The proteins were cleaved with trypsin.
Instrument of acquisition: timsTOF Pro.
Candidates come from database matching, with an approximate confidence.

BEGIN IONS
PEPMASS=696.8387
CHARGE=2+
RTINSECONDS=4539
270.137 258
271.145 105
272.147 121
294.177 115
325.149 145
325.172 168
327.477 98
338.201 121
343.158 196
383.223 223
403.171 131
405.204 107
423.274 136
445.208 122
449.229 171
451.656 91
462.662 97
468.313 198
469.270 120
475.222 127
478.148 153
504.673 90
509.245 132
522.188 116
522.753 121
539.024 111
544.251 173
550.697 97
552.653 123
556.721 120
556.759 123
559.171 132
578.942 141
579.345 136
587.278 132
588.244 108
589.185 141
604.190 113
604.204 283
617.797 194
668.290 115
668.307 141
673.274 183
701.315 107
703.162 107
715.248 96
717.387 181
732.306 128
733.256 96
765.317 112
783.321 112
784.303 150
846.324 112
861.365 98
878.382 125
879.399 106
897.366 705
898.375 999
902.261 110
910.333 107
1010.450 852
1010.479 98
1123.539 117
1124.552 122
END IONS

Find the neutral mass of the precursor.
1391.663 Da, obtained as 2 × (m/z − 1.00728).

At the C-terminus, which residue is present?
Lysine, i.e. K.

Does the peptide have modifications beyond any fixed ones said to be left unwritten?
Yes. On the peptide: acetylation on the N-terminus.

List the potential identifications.
(ac)-VQIINDMNEFK
Reliability: very strong

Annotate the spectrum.
b2 (270.137), y2 (294.177), internal-IND (343.158), b3 (383.223), y3-H2O (405.204), internal-QIIN (469.270), y5 (668.307), y6-H2O (765.317), y6 (783.321), y7 (897.366), y8 (1010.450), y9 (1123.539), y9 13C (1124.552)

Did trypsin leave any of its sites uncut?
No missed cleavages.

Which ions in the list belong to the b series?
b2 and b3.

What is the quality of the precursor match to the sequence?
Calculated m/z: 696.8450; error: -9.1 ppm.